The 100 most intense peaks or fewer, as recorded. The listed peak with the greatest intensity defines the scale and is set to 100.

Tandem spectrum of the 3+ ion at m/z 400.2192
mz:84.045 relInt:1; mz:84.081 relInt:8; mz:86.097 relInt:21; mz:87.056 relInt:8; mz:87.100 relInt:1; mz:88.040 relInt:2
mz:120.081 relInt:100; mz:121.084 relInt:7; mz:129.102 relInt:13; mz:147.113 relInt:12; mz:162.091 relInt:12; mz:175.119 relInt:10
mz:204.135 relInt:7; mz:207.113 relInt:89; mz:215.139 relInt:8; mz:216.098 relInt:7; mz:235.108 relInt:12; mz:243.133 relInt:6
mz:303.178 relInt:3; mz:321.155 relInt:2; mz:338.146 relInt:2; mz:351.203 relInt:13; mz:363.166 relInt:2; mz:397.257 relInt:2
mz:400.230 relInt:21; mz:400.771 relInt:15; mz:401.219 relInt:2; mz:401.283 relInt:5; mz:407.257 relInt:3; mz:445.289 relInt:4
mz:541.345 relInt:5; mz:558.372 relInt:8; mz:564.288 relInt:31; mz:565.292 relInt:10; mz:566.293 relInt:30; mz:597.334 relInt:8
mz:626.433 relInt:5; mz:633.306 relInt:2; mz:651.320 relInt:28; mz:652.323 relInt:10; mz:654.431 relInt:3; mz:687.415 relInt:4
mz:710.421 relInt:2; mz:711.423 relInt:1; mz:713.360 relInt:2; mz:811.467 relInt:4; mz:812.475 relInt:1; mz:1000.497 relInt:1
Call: NSSVTLAEHLK, 0.90
PTMs: none
Chemical formula: C51H87N15O18
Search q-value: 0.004
Organism: Mus musculus
Ions assigned:
m/z 84.05: E-H2O immonium
m/z 84.08: K-NH3 immonium
m/z 86.10: L/I immonium
m/z 87.06: a(1)
m/z 87.10: L/I immonium+i
m/z 129.10: y(1)-H2O
m/z 147.11: y(1)
m/z 397.26: y(3)
m/z 597.33: y(5)
m/z 710.42: y(6)
m/z 711.42: y(6)+i
m/z 811.47: y(7)
m/z 812.48: y(7)+i

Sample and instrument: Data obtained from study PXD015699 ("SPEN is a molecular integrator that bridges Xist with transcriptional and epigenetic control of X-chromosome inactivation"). Taxon: Mus musculus. Conditions of this sample: material: nuclear extract; extract: GFP-trap immunoprecipitate. Proteolysis was carried out with trypsin. The instrument in this experiment was Q Exactive HF-X; ions were fragmented by HCD.